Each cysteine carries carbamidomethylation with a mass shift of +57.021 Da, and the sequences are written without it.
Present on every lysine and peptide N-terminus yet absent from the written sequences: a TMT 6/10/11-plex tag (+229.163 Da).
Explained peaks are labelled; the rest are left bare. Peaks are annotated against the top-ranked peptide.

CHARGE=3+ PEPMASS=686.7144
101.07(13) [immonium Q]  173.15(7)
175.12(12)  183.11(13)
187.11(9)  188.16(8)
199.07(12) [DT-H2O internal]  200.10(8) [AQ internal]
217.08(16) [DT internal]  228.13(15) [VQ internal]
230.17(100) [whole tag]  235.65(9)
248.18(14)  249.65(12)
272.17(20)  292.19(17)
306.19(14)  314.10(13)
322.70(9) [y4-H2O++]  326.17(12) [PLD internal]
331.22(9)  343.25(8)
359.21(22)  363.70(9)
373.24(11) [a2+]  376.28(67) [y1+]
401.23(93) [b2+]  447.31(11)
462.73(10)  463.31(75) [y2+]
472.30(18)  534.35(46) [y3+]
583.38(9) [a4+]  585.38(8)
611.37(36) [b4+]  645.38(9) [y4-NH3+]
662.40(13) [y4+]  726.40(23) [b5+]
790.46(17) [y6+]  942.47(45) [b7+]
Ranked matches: {"GNPLDTDVQVGAQASK": 0.99}
PTMs: only the fixed ones; Mass error: +2.7 ppm; Intensity explained: 72%; Backbone bonds with an ion: 9 of 15; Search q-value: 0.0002; Order taken from the database: G1-N2, P3-L4, T6-D7, V8-V10, G11-A12

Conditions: Proteolytic enzyme: trypsin. Spectra were recorded on Q Exactive HF using HCD fragmentation.